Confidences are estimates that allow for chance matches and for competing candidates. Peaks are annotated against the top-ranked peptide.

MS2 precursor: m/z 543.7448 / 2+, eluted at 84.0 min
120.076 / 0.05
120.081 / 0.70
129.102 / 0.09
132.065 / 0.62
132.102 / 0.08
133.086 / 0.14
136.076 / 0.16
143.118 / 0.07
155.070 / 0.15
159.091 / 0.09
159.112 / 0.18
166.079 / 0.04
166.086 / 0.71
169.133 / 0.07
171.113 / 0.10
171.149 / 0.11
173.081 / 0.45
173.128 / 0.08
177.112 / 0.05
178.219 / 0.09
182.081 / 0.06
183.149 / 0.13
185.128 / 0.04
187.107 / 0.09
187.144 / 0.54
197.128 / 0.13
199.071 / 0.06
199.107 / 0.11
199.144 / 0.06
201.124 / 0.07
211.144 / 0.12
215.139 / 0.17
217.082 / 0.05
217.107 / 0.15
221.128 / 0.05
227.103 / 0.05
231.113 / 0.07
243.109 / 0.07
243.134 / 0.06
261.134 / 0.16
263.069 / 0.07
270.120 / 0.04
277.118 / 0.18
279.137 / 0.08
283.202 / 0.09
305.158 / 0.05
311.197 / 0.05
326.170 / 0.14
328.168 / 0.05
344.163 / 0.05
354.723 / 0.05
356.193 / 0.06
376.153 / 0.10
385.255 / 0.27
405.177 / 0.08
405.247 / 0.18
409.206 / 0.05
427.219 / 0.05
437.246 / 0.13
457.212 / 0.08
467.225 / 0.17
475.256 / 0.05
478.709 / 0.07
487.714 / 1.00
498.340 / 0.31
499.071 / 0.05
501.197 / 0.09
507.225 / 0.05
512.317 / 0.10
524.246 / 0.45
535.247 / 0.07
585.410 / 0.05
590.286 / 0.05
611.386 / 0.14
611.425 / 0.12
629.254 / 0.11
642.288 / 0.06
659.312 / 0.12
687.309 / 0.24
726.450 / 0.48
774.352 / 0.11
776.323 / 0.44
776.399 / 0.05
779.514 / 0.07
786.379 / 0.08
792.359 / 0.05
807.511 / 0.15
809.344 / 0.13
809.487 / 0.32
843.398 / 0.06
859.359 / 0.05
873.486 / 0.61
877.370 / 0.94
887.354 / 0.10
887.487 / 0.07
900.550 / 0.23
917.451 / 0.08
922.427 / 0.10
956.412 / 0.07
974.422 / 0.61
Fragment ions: 166.086 = y1+ +F; 328.168 = b3+ +MPV; 457.212 = b4+ +E; 792.359 = b7+ +TFS; 277.118 = y2-H2O+; 687.309 = b6-H2O+; 774.352 = b7-H2O+; 120.081 = imm(F)
Suggested sequence: MPVETFSEF
Confidence: probable
Monoisotopic mass: 1085.4739 Da
Precursor mass error: +1.0 ppm
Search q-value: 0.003
Source protein: E3 ubiquitin-protein ligase UBR4 (UBR4, Q5T4S7)
Location: 5150-5158
Precursor neutral mass: 1085.475 Da
Order not fixed by the main ion series: M1-V3, T5-S7

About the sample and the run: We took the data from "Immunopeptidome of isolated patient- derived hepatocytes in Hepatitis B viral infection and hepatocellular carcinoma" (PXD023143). The sample comes from Homo sapiens. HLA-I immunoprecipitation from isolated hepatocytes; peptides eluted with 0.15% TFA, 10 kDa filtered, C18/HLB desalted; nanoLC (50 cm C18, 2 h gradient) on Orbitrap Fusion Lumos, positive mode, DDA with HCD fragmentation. Conditions of this sample: extract: HLA-I bound peptides (immunoprecipitation). No digest: the peptides were measured without adding a protease. Data were collected with HCD fragmentation on Orbitrap Fusion Lumos.